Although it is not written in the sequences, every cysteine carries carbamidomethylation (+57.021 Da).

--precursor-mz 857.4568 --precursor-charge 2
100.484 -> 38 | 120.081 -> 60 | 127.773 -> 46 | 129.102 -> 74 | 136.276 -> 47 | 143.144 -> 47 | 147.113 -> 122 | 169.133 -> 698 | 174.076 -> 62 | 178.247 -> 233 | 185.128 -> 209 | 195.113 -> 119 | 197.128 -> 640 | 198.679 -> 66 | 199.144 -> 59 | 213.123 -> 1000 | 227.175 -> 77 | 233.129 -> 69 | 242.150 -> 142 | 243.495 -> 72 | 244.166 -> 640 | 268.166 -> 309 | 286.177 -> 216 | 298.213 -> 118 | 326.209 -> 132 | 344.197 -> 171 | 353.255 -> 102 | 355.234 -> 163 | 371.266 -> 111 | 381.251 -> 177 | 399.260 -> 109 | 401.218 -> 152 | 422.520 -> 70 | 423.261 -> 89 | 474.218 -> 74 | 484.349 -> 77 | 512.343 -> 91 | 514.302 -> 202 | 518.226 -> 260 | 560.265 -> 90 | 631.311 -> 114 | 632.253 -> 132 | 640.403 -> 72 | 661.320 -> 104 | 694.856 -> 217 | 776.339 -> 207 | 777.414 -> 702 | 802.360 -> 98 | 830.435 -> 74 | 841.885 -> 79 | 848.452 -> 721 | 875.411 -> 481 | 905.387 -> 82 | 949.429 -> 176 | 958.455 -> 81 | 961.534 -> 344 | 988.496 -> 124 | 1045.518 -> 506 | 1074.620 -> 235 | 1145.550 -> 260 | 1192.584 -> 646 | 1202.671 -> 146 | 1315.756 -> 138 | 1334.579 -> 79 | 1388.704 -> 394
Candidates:
#1 [Acetyl]-LGIPVFGIVDTNSDPK: favoured, 80%
Neutral mass: 1712.899 Da
Identified fragments:
y1	147.113
y2	244.166
y5	560.265
y6	661.320
y7	776.339
y8	875.411
y9	988.496
y10	1045.518
y11	1192.584
y13	1388.704
y13(2+)	694.856
b2	213.123
b3	326.209
b4	423.261
y1-H2O	129.102
b2-H2O	195.113
a2	185.128
a3	298.213
p-H2O(2+)	848.452
internal-PV-CO	169.133
internal-PV	197.128
internal-GIP	268.166
internal-PVF	344.197
internal-PVFG	401.218
internal-PVFGI	514.302
imm F	120.081

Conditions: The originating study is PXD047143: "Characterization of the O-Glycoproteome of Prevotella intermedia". The specimen is from Prevotella intermedia ATCC 25611 = DSM 20706. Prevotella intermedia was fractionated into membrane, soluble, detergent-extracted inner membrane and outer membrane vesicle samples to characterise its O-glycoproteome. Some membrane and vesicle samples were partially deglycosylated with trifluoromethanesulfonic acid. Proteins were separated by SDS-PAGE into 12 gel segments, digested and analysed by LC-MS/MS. Proteins were digested with trypsin. Which instrument? Orbitrap Fusion Lumos.